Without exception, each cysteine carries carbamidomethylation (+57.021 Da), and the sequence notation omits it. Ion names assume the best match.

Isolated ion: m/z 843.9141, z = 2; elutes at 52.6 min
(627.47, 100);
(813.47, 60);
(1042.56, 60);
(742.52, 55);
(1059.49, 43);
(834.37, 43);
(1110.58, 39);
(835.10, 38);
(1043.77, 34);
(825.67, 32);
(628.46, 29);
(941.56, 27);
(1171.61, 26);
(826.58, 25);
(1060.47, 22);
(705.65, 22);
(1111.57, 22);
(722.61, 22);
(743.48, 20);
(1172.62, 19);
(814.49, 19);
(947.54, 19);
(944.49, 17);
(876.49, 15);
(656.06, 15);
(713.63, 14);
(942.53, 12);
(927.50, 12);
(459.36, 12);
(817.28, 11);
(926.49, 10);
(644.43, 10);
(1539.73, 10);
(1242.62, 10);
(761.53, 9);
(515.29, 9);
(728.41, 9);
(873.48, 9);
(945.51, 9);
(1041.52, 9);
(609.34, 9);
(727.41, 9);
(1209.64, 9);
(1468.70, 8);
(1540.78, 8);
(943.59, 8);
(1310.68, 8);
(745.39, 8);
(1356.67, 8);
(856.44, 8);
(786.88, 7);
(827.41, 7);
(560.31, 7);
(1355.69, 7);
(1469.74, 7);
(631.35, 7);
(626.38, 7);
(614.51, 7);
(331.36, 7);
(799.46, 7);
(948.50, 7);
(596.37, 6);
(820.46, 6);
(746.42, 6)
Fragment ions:
  331.36 y(3)
  459.36 y(4)
  515.29 b(5)
  609.34 y(6)-H2O
  626.38 b(6)-H2O
  627.47 y(6)
  628.46 y(6) M+1
  644.43 b(6)
  713.63 y(14)-H2O++
  722.61 y(14)++
  727.41 b(7)-H2O
  728.41 b(7)-NH3
  742.52 y(7)
  743.48 y(7) M+1
  745.39 b(7)
  786.88 y(15)++
  813.47 y(8)
  814.49 y(8) M+1
  834.37 prec-H2O++
  856.44 b(8)-NH3
  873.48 b(8)
  926.49 b(9)-H2O
  927.50 b(9)-NH3
  941.56 y(9)
  942.53 y(9) M+1
  944.49 b(9)
  945.51 b(9) M+1
  1041.52 b(10)-H2O
  1042.56 y(10)
  1059.49 b(10)
  1060.47 b(10) M+1
  1171.61 y(11)
  1172.62 y(11) M+1
  1209.64 b(12)-H2O
  1242.62 y(12)
  1355.69 b(13)
  1356.67 y(13)
  1468.70 b(14)
  1469.74 b(14) M+1
  1539.73 b(15)
  1540.78 b(15) M+1
Top hit: LESNAETQADPAQLAK at M+1 (probable)
PTMs: none
Molecular formula: C70H116N20O28
Theoretical neutral mass: 1684.8268 Da
Matched intensity: 69%
Bond coverage: 14 of 15
Neutral mass: 1685.814 Da (M+1 peak)
Residues whose order the peaks leave open: P11-A12

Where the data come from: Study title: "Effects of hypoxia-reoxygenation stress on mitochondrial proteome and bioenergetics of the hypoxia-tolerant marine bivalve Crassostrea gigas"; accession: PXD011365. The sample derives from Magallana gigas. The sample: material: gill mitochondria; extract: phosphoprotein-enriched mitochondrial proteins. Digested with trypsin. Note that fragmentation was by CID. Fragment tolerance: 0.5 m/z.